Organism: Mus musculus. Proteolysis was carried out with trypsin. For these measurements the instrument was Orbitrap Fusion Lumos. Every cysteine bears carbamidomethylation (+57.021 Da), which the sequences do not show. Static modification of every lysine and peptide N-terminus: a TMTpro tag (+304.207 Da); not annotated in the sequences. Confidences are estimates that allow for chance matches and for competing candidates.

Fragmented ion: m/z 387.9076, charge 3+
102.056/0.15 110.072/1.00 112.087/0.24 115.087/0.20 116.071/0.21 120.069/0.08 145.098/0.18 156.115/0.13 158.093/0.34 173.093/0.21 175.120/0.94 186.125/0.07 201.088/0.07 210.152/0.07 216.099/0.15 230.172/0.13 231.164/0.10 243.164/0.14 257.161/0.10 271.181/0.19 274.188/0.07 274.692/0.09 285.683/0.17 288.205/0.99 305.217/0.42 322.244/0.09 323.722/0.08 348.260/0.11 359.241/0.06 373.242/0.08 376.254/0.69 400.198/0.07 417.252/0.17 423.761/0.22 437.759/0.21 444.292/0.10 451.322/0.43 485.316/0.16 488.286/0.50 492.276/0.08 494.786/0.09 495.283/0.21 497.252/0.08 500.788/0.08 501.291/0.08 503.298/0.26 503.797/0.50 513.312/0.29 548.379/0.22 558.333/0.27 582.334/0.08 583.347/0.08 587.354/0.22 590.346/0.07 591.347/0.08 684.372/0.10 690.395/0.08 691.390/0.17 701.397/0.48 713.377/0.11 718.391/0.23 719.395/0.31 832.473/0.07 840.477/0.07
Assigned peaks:
175.120  y1
288.205  y2
417.252  y3
488.286  y4
587.354  y5
701.397  y6
231.164  b1 2+
373.242  b4 2+
437.759  b5 2+
158.093  y1-NH3
271.181  y2-NH3
684.372  y6-NH3
558.333  b2-NH3
102.056  E immonium
112.087  R-NH3 immonium
305.217  whole tag
Proposed peptide: RNVAELR (confident)
Modifications: only the fixed ones
Formula: C43[13C]7H89N15[15N]2O14
Theoretical neutral mass: 1160.6950 Da
Mass error: +5.1 ppm
Bond coverage: 6 of 6
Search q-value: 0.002
Measured neutral mass: 1160.701 Da
Order not shown by the fragments: none